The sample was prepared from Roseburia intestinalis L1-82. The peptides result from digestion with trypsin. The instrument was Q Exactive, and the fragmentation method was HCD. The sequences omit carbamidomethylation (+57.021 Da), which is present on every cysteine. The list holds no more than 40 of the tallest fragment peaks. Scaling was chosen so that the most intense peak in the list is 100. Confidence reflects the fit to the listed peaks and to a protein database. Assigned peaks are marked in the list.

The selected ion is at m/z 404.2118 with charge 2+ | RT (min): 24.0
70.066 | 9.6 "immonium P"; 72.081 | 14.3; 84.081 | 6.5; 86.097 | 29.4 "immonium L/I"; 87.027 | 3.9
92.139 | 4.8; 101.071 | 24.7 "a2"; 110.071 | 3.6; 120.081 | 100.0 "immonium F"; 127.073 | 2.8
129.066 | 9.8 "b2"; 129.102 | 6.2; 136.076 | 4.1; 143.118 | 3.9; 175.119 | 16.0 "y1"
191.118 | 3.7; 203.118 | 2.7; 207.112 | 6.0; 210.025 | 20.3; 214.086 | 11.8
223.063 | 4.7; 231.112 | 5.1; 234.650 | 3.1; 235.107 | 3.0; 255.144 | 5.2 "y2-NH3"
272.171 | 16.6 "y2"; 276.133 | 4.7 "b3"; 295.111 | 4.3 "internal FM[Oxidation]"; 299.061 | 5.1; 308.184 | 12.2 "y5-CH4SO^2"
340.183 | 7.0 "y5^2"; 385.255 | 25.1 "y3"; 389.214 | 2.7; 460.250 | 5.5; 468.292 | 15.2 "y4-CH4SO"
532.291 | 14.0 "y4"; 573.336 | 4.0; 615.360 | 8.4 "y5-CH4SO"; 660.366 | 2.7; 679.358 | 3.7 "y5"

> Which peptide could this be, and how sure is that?
GAFM[Oxidation]LPR
Confidence: confident, 99%
Probable co-eluting peptide: FSLAVDR/2 at m/z 404.22, with 235.107: b2, 389.214: y3, 460.250: y4, 573.336: y5, 660.366: y6